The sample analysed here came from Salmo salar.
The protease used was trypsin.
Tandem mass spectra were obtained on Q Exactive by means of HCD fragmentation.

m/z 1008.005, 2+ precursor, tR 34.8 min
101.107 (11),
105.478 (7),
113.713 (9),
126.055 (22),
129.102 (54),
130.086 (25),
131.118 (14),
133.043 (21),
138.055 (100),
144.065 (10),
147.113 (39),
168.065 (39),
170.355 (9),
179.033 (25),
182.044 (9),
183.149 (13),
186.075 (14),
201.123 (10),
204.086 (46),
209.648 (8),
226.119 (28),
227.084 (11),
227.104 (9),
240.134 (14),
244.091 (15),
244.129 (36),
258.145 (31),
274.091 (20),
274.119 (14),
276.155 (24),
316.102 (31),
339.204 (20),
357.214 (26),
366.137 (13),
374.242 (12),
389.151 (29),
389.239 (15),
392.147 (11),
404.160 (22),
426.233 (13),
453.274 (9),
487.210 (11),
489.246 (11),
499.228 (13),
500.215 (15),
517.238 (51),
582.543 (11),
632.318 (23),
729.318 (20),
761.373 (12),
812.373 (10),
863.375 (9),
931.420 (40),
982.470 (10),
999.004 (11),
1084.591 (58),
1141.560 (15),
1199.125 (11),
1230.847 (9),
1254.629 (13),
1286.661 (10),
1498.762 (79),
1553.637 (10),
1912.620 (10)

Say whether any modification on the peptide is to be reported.
Yes. On the peptide: carbamidomethylation on C4.

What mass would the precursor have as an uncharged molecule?
Mass (neutral) 2013.995 Da, computed as (m/z − 1.00728) × 2.

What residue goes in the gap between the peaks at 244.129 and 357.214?
The two peaks differ by 113.085; this matches leucine or isoleucine (L/I), residue mass 113.084.

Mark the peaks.
  147.113 y1 +K
  276.155 y2 +E
  389.239 y3 +I
  632.318 y5 +DQ
  761.373 y6 +E
  1084.591 y9 +PLL
  1286.661 y11 +TT
  1498.762 y13 +PD
  244.129 b2 +KD
  357.214 b3 +L
  517.238 b4 +C(+57.02)
  729.318 b6 +PD
  931.420 b8 +TT
  1141.560 b10 +PL
  1254.629 b11 +L
  129.102 y1-H2O
  130.086 y1-NH3
  258.145 y2-H2O
  226.119 b2-H2O
  227.104 b2-NH3
  339.204 b3-H2O
  499.228 b4-H2O
  500.215 b4-NH3
  812.373 b7-H2O
  101.107 a1
  489.246 a4
  999.004 parent-H2O^2
  244.091 internal-DQ
  389.151 internal-DLC(+57.02)
  133.043 imm C(cam)

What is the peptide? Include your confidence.
KDLC(+57.02)PDTTPLLEDQIEK
Estimated confidence: confident, 99%

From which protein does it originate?
Apolipoprotein M (LOC123727780, A0ABM3D219), residues 190 to 206.